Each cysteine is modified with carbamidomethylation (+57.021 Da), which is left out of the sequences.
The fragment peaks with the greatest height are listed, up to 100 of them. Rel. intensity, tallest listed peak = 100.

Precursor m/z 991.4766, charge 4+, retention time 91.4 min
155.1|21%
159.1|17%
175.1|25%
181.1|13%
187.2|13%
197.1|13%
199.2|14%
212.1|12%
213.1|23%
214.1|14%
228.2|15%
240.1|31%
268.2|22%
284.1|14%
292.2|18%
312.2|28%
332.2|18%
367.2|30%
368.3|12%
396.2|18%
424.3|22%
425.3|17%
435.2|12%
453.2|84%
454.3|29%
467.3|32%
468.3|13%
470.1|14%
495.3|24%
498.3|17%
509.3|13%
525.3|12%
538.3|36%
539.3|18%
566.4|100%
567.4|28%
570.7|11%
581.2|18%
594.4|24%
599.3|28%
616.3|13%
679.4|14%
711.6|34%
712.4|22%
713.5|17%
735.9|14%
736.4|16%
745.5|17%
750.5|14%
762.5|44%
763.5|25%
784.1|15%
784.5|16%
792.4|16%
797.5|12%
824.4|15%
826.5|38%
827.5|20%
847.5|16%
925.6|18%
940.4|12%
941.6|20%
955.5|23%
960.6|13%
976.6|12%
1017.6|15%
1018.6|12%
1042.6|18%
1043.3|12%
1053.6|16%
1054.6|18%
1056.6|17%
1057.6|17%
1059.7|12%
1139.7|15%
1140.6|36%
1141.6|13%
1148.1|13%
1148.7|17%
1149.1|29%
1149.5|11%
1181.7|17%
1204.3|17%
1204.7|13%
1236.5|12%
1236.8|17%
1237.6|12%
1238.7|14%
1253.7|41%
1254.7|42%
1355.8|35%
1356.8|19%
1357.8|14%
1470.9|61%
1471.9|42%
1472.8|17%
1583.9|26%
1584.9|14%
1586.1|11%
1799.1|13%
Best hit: VSEHIPVYQQEDDQPDVWTLLN[Deamidated]GNKDDFLIYDR [fair, 80%]; alternatively VSEHIPVYQQEDDQPDVWTLLNGN[Deamidated]KDDFLIYDR [speculative, 10%]
Positional isomers that this scan does not fully resolve.
Peak labels, taking the likeliest candidate:
- y1, 175.1
- y5, 679.4
- y6, 826.5
- y7, 941.6
- y8, 1056.6
- y11, 1355.8
- y12, 1470.9
- y12++, 735.9
- y13, 1583.9
- y13++, 792.4
- y19++, 1148.1
- b2, 187.2
- b6++, 332.2
- b7, 762.5
- b8, 925.6
- b9, 1053.6
- b10, 1181.7
- a5, 538.3
- b4-H2O or y3-H2O, 435.2
- y3 or b4, 453.2
- y4 or b5, 566.4
- imm. W, 159.1
- b7 isotope, 763.5
- y6 isotope, 827.5
- y11 isotope, 1356.8
- y12 isotope, 1471.9
- y13 isotope, 1584.9

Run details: Proteolytic enzyme: trypsin. Note that fragmentation was by HCD. Fragment tolerance: 0.5 m/z.